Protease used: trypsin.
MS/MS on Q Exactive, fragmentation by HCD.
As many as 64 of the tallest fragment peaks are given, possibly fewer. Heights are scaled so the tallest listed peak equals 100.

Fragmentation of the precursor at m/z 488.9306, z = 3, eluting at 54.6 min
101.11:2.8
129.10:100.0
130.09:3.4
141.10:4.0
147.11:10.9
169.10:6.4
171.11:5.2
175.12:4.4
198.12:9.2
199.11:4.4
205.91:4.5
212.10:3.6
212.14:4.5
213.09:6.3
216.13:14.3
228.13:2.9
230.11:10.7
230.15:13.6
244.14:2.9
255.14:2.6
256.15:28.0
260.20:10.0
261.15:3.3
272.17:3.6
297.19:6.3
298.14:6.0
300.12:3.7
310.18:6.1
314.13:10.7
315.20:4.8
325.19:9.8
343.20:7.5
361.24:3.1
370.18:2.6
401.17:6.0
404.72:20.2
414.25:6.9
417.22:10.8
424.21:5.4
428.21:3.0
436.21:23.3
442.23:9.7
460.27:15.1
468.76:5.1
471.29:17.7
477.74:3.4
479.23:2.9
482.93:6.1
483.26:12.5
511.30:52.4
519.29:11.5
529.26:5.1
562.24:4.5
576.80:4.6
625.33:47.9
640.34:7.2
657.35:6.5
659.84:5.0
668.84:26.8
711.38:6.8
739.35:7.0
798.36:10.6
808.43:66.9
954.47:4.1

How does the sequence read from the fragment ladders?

Precursor: m/z 488.9306; charge: 3+; neutral mass: 1463.770 Da.

With water plus a proton (19.018) as the starting point, the y ladder from the C-terminus reads:
y1 175.12: +156.10 = R
y2 272.17: +97.05 = P
y4 414.25: +142.08 = perhaps A + A
y5 511.30: +97.05 = P
y6 640.34: +129.04 = E
y7 711.38: +71.04 = A
y8 808.43: +97.05 = P
Delta (MH+ - last y): 656.35 = an unassigned stretch

We read the b series from the N-terminus, starting from a proton (1.007):
b2 216.13: +215.12 = a gap that may be K + S (this step gives no order)
b4 428.21: +212.08 = a gap that may be D + P (this step gives no order)
b5 529.26: +101.05 = T
b6 657.35: +128.09 = K
b? 954.47: +297.12 = an unassigned stretch

The steps fix [215.12 Da][212.08 Da]TKPAEP[142.08 Da]PR, where a mass stands for residues that they leave open.

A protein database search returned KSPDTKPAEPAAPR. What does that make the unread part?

The gap of 215.12 is KS, calculated 215.127.
The gap of 212.08 is PD, calculated 212.080.
The gap of 142.08 is AA, calculated 142.074.
The peptide's calculated mass is 1463.773 Da.

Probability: 99%
Ions assigned: y1 +R at 175.12, y2 +P at 272.17, y4 +AA at 414.25, y5 +P at 511.30, y5^2+ at 256.15, y6 +E at 640.34, y7 +A at 711.38, y8 +P at 808.43, y8^2+ at 404.72, y9^2+ +K at 468.76, y10^2+ +T at 519.29, y11^2+ +D at 576.80, y12^2+ +P at 625.33, y12^3+ at 417.22, y13^2+ +S at 668.84, b2 +KS at 216.13, b4 +PD at 428.21, b5 +T at 529.26, b6 +K at 657.35, b9 +PAE at 954.47, b9^2+ at 477.74, y2-NH3 at 255.14, y13-H2O^2+ at 659.84, b2-H2O at 198.12, b2-NH3 at 199.11, a1 at 101.11, precursor-H2O^3+ at 482.93, precursor-NH3^3+ at 483.26, PA-CO internal at 141.10, PA internal at 169.10, TK-H2O internal at 212.14, PD internal at 213.09, TK internal at 230.15, KPA internal at 297.19, PAE internal at 298.14, SPD internal at 300.12, PDT internal at 314.13, SPDT internal at 401.17, PDTK internal at 442.23